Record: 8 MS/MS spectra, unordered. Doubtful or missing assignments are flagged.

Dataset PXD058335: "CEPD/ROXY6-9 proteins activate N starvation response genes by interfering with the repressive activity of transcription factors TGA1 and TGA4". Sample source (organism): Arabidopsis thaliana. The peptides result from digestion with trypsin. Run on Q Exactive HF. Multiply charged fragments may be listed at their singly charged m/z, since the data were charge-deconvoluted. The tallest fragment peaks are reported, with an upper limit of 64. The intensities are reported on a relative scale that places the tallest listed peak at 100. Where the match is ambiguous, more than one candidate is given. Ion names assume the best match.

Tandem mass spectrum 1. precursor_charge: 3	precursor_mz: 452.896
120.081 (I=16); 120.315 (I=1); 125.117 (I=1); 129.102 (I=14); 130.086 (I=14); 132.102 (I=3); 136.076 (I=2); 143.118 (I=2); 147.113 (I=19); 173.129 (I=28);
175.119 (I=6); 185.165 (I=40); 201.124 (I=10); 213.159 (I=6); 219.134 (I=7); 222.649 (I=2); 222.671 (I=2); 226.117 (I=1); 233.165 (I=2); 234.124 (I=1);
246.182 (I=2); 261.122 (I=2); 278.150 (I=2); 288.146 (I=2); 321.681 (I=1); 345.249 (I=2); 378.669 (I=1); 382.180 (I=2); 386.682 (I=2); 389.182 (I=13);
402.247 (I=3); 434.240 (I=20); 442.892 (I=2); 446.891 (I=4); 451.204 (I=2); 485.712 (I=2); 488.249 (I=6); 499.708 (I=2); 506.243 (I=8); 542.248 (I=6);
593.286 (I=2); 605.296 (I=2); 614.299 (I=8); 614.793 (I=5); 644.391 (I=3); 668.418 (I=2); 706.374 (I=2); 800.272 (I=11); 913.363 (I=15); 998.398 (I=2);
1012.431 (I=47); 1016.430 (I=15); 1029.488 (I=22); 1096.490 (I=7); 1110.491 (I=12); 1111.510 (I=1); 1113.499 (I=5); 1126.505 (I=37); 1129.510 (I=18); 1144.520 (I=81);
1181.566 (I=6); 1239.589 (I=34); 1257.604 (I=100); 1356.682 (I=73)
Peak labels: 120.081 = immonium F | 129.102 = y(1)-H2O | 130.086 = y(1)-NH3 | 147.113 = y(1) | 173.129 = y(3) 2+ | 185.165 = a(2) | 213.159 = b(2) | 246.182 = y(2) | 345.249 = y(3) | 382.180 = y(10) 3+ | 446.891 = parent-H2O 3+ | 506.243 = y(9)-H2O 2+ | 1012.431 = b(9) | 1029.488 = y(9) | 1126.505 = y(10)-H2O | 1144.520 = y(10) | 1239.589 = y(11)-H2O | 1257.604 = y(11)
First choice: VIDLFSSPDVVK with a calcium ion in place of two protons (+37.947 Da) (unlocalised)
Confidence: probable, 85%

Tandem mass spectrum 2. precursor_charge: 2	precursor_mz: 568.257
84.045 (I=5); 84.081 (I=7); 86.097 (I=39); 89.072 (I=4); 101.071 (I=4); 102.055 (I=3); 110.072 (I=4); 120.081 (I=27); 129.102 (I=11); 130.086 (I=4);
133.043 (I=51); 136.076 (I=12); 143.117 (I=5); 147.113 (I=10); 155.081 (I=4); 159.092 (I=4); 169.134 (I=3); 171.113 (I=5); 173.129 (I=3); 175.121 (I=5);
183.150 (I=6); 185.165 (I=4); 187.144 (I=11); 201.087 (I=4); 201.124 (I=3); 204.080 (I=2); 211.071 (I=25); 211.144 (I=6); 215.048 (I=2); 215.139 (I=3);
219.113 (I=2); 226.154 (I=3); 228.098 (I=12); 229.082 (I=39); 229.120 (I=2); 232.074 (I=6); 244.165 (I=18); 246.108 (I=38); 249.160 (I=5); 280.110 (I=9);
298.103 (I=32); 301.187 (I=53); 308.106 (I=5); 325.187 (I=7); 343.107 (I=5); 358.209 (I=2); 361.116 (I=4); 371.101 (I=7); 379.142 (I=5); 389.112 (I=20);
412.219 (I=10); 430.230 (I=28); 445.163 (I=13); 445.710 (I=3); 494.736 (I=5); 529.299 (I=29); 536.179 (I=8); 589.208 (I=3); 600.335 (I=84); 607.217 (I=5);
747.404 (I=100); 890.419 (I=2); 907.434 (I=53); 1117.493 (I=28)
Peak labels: 84.045 = immonium E-H2O | 84.081 = immonium K-NH3 | 102.055 = immonium E | 120.081 = immonium F | 129.102 = y(1)-H2O | 130.086 = y(1)-NH3 | 133.043 = immonium C(cam) | 143.117 = internal-AV-CO | 147.113 = y(1) | 155.081 = internal-GP | 171.113 = internal-AV | 201.087 = a(2) | 201.124 = internal-VE-CO | 204.080 = internal-AC[+57.0215]-CO | 211.071 = b(2)-H2O | 219.113 = internal-FA | 226.154 = y(2)-H2O | 229.082 = b(2) | 229.120 = internal-VE | 232.074 = internal-AC[+57.0215] | 244.165 = y(2) | 280.110 = internal-C[+57.0215]F-CO | 301.187 = y(3) | 308.106 = internal-C[+57.0215]F | 361.116 = a(3) | 371.101 = b(3)-H2O | 379.142 = internal-AC[+57.0215]F | 389.112 = b(3) | 412.219 = y(4)-H2O | 430.230 = y(4) | 445.710 = y(8)-NH3 2+ | 529.299 = y(5) | 536.179 = b(4) | 589.208 = b(5)-H2O | 600.335 = y(6) | 607.217 = b(5) | 747.404 = y(7) | 907.434 = y(8)
First choice: [+27.9949]-EAC[+57.0215]FAVEGPK
Confidence: probable, 85%

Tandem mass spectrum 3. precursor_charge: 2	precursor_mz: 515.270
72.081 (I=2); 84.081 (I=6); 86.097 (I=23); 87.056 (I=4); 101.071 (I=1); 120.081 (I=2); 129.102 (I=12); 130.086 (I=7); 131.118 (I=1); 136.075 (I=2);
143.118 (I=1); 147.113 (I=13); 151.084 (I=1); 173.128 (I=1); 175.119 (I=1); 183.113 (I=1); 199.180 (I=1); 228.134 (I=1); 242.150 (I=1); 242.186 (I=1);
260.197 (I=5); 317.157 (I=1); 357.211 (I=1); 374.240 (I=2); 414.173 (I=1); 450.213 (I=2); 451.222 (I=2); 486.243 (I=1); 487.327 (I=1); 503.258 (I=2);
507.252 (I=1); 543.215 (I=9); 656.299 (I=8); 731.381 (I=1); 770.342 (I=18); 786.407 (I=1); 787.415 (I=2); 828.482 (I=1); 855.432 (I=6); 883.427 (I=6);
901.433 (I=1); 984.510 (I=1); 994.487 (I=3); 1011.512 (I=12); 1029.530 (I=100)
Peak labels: 84.081 = immonium K-NH3 | 86.097 = immonium L/I | 87.056 = immonium N | 129.102 = y(1)-H2O | 130.086 = y(1)-NH3 | 147.113 = y(1) | 242.186 = y(2)-H2O | 260.197 = y(2) | 357.211 = y(3)-NH3 | 374.240 = y(3) | 414.173 = b(3) | 487.327 = y(4) | 543.215 = b(4) | 656.299 = b(5) | 770.342 = b(6) | 855.432 = a(7) | 883.427 = b(7) | 1029.530 = parent
First choice: [+27.9949]-NRDEINLK
Confidence: probable, 85%

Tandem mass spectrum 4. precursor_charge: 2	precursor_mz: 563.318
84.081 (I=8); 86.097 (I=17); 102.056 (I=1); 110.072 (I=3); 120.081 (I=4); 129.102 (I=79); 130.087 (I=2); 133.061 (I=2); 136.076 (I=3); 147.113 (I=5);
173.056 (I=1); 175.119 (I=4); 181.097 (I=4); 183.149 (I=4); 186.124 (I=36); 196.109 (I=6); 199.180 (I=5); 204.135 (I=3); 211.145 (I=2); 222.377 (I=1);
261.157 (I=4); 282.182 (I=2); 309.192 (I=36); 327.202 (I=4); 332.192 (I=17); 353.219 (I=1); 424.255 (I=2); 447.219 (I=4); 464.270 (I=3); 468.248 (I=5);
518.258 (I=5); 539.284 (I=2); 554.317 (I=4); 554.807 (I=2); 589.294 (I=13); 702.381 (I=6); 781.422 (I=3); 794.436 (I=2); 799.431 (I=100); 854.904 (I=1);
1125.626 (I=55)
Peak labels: 84.081 = immonium K-NH3 | 86.097 = immonium L/I | 129.102 = y(1)-H2O | 130.087 = y(1)-NH3 | 147.113 = y(1) | 181.097 = b(2)-H2O | 183.149 = internal-PI-CO | 186.124 = y(2)-H2O | 204.135 = y(2) | 211.145 = internal-PI | 261.157 = y(3) | 282.182 = internal-PIA | 309.192 = b(3)-H2O | 327.202 = b(3) | 332.192 = y(4) | 353.219 = internal-PIAA | 424.255 = b(4) | 447.219 = y(5) | 464.270 = y(10) 2+ | 468.248 = internal-PIAAD | 518.258 = y(6) | 539.284 = internal-PIAADA | 554.317 = parent-H2O 2+ | 554.807 = parent-NH3 2+ | 589.294 = y(7) | 702.381 = y(8) | 781.422 = y(9)-H2O | 794.436 = b(8) | 799.431 = y(9) | 1125.626 = parent
First choice: [+27.9949]-LGKPIAADAGGK
Confidence: probable, 85%

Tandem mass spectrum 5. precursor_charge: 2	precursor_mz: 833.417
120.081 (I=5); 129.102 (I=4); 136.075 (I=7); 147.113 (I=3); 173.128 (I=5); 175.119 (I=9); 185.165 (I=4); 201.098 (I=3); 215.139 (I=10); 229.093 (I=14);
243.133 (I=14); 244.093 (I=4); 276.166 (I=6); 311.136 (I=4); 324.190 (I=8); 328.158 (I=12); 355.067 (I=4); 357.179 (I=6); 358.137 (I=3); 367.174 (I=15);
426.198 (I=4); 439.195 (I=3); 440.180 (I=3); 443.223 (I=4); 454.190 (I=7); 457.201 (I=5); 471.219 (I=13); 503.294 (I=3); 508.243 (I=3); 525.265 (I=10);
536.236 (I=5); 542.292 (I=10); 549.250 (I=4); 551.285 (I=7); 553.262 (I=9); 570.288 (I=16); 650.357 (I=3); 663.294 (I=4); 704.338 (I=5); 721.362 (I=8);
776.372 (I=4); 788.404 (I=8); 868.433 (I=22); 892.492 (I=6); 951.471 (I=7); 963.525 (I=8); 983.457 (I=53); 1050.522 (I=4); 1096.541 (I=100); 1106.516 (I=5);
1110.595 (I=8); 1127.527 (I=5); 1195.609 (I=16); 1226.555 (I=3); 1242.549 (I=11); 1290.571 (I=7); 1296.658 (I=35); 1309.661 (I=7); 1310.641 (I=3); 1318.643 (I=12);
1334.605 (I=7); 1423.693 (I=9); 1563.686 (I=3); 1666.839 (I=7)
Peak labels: 120.081 = immonium F | 175.119 = y(1) | 201.098 = internal-NN-CO | 215.139 = a(2) | 229.093 = internal-NN | 243.133 = b(2) | 244.093 = internal-EN | 276.166 = y(2) | 328.158 = internal-NNV | 357.179 = b(3) | 358.137 = internal-ENN | 443.223 = a(4) | 454.190 = b(4)-NH3 | 457.201 = internal-ENNV | 471.219 = b(4) | 503.294 = y(4) | 542.292 = a(5) | 553.262 = b(5)-NH3 | 570.288 = b(5) | 704.338 = y(5)-NH3 | 721.362 = y(5) | 868.433 = y(6) | 983.457 = y(7) | 1096.541 = y(8) | 1195.609 = y(9) | 1309.661 = y(10) | 1423.693 = y(11)
First choice: LENNVIDFW[+31.9898]NITR
Confidence: probable, 90%

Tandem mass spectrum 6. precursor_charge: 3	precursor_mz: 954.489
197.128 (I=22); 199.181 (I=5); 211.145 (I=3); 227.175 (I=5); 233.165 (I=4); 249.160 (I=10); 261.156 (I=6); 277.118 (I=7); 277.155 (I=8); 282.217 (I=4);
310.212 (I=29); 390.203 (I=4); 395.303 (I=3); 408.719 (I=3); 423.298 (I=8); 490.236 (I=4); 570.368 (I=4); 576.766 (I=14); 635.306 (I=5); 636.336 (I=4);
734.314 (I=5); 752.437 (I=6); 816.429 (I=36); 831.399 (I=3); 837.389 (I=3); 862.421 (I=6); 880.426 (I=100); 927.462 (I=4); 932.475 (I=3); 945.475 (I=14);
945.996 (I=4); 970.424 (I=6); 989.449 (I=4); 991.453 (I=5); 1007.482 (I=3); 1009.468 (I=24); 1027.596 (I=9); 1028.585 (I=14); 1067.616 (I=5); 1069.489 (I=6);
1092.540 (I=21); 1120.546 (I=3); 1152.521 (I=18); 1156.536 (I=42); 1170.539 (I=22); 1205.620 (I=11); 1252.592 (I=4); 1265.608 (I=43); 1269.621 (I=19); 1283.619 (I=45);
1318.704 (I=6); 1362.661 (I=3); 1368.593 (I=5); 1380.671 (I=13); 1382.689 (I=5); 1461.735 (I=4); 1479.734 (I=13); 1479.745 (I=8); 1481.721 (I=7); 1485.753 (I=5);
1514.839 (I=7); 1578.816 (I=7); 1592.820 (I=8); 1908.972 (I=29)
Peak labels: 197.128 = internal-PV | 199.181 = internal-II-CO | 211.145 = internal-LP | 227.175 = internal-II | 249.160 = a(2) | 277.118 = internal-FE | 277.155 = b(2) | 310.212 = internal-LPV | 390.203 = internal-IFE | 423.298 = internal-LPVI | 570.368 = internal-PVIIF | 635.306 = b(6) | 862.421 = y(7)-H2O | 880.426 = y(7) | 970.424 = b(9) | 991.453 = y(8)-H2O | 1009.468 = y(8) | 1069.489 = b(10) | 1152.521 = b(11)-H2O | 1156.536 = y(9) | 1170.539 = b(11) | 1252.592 = y(10)-NH3 | 1265.608 = b(12)-H2O | 1269.621 = y(10) | 1283.619 = b(12) | 1362.661 = b(13)-H2O | 1380.671 = b(13) | 1382.689 = y(11) | 1461.735 = b(14)-H2O | 1479.745 = b(14) | 1578.816 = y(13) | 1592.820 = b(15)
First choice: YIGSDVTSM[+15.9949]VTLPVIIFEPMTM[+31.9898]LQK
Confidence: possible, 60%
Close rivals: YIGSDVTSM[+15.9949]VTLPVIIFEPM[+31.9898]TMLQK - unlikely, 15%

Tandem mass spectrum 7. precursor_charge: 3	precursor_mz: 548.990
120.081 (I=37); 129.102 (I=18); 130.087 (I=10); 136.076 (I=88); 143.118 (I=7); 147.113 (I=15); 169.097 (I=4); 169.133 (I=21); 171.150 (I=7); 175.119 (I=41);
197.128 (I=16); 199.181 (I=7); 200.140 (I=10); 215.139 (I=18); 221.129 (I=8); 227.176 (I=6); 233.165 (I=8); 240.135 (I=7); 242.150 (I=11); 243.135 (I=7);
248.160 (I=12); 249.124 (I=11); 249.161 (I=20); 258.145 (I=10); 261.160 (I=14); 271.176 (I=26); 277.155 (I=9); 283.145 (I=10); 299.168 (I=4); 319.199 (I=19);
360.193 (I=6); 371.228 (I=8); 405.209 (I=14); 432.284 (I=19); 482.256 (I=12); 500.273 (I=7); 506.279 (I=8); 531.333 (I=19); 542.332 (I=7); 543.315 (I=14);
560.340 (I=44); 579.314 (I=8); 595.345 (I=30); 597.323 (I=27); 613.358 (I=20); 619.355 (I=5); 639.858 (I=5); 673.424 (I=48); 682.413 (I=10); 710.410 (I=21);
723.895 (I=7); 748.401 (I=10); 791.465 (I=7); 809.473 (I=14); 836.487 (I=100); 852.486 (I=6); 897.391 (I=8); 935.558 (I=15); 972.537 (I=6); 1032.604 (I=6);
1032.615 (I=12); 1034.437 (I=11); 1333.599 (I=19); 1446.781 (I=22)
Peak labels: 129.102 = y(1)-H2O | 130.087 = y(1)-NH3 | 136.076 = immonium Y | 147.113 = y(1) | 169.133 = internal-PV-CO | 197.128 = internal-PV | 199.181 = internal-LL-CO | 215.139 = internal-Q[+0.9840]L-CO | 227.176 = internal-LL | 240.135 = b(2)-H2O | 242.150 = internal-IQ | 243.135 = internal-Q[+0.9840]L | 248.160 = y(2) | 249.161 = internal-YI-CO | 258.145 = b(2) | 277.155 = internal-YI | 319.199 = y(3) | 360.193 = internal-PVY | 371.228 = internal-KQ[+0.9840]L | 432.284 = y(4) | 482.256 = b(4)-H2O | 500.273 = b(4) | 542.332 = y(5)-H2O | 543.315 = b(9) 2+ | 560.340 = y(5) | 595.345 = b(5)-H2O | 613.358 = b(5) | 673.424 = y(6) | 682.413 = a(6) | 710.410 = b(6) | 791.465 = b(7)-H2O | 809.473 = b(7) | 836.487 = y(7) | 935.558 = y(8) | 972.537 = b(8) | 1032.604 = y(9)
First choice: EKQ[+0.9840]LLPVYIQIATK
Confidence: confident, 98%

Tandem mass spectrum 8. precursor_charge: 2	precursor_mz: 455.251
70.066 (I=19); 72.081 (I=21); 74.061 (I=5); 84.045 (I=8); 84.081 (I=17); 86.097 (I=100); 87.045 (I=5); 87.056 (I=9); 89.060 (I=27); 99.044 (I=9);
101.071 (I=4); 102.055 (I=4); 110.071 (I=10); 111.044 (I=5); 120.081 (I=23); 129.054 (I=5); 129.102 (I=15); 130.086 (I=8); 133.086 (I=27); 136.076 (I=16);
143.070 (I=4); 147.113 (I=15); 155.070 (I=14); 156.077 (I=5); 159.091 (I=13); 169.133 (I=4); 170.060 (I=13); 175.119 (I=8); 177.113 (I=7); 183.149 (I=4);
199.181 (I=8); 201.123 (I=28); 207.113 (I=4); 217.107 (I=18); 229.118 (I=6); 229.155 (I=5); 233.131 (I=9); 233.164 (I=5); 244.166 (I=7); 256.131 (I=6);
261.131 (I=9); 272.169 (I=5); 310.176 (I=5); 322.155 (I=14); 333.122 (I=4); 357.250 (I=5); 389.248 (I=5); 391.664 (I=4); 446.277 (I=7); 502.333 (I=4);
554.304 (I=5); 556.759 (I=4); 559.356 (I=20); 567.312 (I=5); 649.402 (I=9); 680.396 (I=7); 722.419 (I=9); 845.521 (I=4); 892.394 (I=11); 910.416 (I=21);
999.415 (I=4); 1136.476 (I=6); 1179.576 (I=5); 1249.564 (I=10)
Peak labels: 74.061 = immonium T | 86.097 = immonium L/I | 136.076 = immonium Y | 159.091 = immonium W | 175.119 = y(1) | 322.155 = a(2) | 389.248 = y(3) | 559.356 = y(5) | 722.419 = y(6)
First choice: WYLGITR as its M+1 isotope
Confidence: probable, 90%